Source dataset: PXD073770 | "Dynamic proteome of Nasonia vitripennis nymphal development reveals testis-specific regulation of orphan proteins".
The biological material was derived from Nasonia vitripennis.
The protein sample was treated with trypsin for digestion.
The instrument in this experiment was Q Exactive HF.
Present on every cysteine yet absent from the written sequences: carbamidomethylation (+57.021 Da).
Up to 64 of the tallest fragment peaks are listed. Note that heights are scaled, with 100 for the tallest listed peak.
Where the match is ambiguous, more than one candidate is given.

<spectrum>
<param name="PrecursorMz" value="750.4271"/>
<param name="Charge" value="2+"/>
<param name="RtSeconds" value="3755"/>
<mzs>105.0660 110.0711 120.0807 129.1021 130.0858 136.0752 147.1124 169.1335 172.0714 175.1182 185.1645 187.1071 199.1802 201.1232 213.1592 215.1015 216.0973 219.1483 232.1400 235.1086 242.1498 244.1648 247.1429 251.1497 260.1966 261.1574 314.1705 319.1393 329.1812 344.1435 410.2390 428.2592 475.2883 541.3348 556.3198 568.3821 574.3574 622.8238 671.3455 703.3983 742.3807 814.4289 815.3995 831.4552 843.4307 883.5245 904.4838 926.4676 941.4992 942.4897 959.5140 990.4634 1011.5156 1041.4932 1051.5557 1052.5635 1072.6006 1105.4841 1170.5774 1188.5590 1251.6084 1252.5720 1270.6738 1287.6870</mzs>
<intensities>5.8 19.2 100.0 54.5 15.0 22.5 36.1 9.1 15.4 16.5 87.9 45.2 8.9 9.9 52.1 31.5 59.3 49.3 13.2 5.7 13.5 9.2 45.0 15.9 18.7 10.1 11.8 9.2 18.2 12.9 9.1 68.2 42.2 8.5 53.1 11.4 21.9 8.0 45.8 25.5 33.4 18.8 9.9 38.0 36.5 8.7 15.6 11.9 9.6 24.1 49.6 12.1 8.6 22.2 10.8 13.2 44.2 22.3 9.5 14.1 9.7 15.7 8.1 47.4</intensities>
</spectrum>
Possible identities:
1) LVSQLQQEVSQLK, probability 0.99
Molecular formula: C65H114N18O22 | Theoretical neutral mass: 1498.8355 Da | Precursor mass error: +2.8 ppm | Bond coverage: 9 of 12 | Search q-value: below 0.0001 | Observed mass: 1498.840 Da
What each peak is:
147.1124 y1
260.1966 y2
475.2883 y4
574.3574 y5
703.3983 y6
831.4552 y7
959.5140 y8
1072.6006 y9
1287.6870 y11
213.1592 b2
541.3348 b5
129.1021 y1-18
130.0858 y1-17
814.4289 y7-17
941.4992 y8-18
942.4897 y8-17
1270.6738 y11-17
410.2390 b4-18
185.1645 a2
329.1812 internal-SQL
Apparently also in the isolation window: VFFDM(+15.99)TADGAPVGR (2+, m/z 749.85): y1 175.1182, y2 232.1400, b2 247.1429, y4 428.2592, y6 556.3198, y7 671.3455, y8 742.3807, y9 843.4307, y10 990.4634